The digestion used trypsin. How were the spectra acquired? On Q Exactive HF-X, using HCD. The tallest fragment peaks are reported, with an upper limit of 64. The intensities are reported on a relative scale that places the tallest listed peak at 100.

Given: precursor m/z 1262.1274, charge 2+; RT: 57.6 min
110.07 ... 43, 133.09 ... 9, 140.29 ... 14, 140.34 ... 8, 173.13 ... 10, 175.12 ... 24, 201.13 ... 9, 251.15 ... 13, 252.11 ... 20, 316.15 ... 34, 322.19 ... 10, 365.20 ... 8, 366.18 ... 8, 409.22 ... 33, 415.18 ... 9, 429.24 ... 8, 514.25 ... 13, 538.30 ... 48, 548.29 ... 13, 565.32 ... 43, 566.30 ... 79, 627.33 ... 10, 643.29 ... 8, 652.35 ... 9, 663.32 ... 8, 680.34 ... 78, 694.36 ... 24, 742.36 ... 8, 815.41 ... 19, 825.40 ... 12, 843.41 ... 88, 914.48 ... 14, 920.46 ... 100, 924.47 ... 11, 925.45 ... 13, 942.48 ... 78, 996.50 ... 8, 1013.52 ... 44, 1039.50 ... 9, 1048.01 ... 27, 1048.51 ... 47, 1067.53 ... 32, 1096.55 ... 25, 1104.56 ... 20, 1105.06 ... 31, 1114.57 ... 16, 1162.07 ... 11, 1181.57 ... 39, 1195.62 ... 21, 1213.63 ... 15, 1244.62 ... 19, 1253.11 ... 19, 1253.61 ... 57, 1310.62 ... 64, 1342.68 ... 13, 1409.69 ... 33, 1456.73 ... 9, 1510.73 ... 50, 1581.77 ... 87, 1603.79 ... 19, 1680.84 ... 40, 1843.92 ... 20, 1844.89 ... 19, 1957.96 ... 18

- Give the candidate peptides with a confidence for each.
  TVDLHNYVATVENFPEEGVSFR (99%)

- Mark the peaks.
  110.07,imm. H
173.13,a2
175.12,y1
201.13,b2
251.15,LH internal
252.11,HN internal
316.15,b3
322.19,y2
365.20,LHN internal
366.18,DLH internal
409.22,y3
415.18,HNY internal
429.24,b4
514.25,HNYV internal
538.30,a5
548.29,b5-H2O
565.32,y5
566.30,b5
652.35,a6
663.32,b6-NH3
680.34,b6
694.36,y6
815.41,a7
825.40,b7-H2O
843.41,b7
920.46,y8
924.47,b8-H2O
925.45,b8-NH3
942.48,b8
996.50,b9-NH3
1013.52,b9
1039.50,y18-NH3++
1048.01,y18++
1048.51,y18++ 13C
1067.53,y9
1096.55,b10-H2O
1104.56,y19++
1105.06,y19++ 13C
1114.57,b10
1162.07,y20++
1181.57,y10
1195.62,b11-H2O
1213.63,b11
1253.11,prec-H2O++
1253.61,prec-NH3++
1310.62,y11
1342.68,b12
1409.69,y12
1456.73,b13
1510.73,y13
1581.77,y14
1603.79,b14
1680.84,y15
1843.92,y16
1957.96,y17

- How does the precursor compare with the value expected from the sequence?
  The error is +12.9 ppm, given a calculated m/z of 1262.1112.

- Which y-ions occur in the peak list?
  y1, y2, y3, y5, y6, y8, y9, y10, y11, y12, y13, y14, y15, y16, y17, y18, y19 and y20.

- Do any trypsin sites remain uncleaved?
  Zero.

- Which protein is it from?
  Adenine phosphoribosyltransferase (apt, A0ABM9V232, Leuconostoc gasicomitatum), residues 2 to 23.